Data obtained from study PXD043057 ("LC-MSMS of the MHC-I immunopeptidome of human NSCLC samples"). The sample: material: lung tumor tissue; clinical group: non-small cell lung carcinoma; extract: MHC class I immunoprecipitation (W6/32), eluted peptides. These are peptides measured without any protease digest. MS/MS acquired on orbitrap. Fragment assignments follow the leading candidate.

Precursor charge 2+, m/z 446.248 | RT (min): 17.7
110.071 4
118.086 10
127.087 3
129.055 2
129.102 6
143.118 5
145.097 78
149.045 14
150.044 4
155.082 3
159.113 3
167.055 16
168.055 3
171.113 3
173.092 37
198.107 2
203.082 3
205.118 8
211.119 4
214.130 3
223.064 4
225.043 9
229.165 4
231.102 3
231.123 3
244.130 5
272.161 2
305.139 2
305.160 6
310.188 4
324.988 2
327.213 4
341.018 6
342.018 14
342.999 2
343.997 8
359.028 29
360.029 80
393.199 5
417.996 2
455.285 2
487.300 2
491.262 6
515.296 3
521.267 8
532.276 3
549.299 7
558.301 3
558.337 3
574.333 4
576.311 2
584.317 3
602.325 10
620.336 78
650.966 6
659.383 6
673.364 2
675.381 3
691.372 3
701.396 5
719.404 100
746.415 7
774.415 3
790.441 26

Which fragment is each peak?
[(620.34, "y6"), (790.44, "y8"), (118.09, "y1"), (602.33, "y6-H2O"), (205.12, "y2"), (746.42, "a8"), (549.30, "y5"), (393.20, "y4"), (774.42, "b8"), (532.28, "y5-NH3"), (272.16, "b3")]

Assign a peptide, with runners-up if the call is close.
TGLARSTSV
Chance of being right: 99%

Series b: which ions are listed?
b3 and b8.